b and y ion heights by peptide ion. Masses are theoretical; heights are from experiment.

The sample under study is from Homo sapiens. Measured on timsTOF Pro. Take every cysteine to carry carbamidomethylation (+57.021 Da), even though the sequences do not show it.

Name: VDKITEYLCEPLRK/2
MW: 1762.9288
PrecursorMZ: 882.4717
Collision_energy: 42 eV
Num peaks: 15
303.214 57 y2+
343.198 30 b3+
456.282 100 b4+
513.351 63 y4+
557.329 45 b5+
642.393 36 y5+
686.372 74 b6+
802.424 21 y6+
849.435 9 b7+
915.508 51 y7+
1078.571 40 y8+
1122.550 20 b9+
1207.614 30 y9+
1251.593 9 b10+
1308.662 55 y10+

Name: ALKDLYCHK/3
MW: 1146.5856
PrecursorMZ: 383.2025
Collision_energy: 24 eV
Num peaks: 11
284.172 57 y2+
360.679 100 y5++
418.192 39 y6++
428.250 43 b4+
444.202 39 y3+
482.239 40 y7++
541.334 23 b5+
607.266 29 y4+
720.350 23 y5+
835.377 17 y6+
963.472 17 y7+

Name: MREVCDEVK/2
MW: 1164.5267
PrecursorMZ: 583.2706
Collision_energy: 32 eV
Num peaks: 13
246.181 66 y2+
288.149 19 b2+
375.224 29 y3+
417.191 24 b3+
490.251 15 y4+
516.260 51 b4+
650.281 21 y5+
676.291 24 b5+
749.350 38 y6+
791.317 100 b6+
878.392 11 y7+
920.360 85 b7+
1019.428 31 b8+

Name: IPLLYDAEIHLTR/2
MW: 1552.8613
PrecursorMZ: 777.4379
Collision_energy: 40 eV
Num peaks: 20
211.144 61 b2+
276.167 53 y2+
324.228 68 b3+
389.251 52 y3+
437.312 62 b4+
526.310 77 y4+
600.376 26 b5+
639.394 70 y5+
715.403 61 b6+
768.436 28 y6+
786.440 11 b7+
839.473 100 y7+
915.482 23 b8+
954.500 74 y8+
1117.564 60 y9+
1165.625 28 b10+
1230.648 25 y10+
1278.709 19 b11+
1343.732 47 y11+
1440.785 26 y12+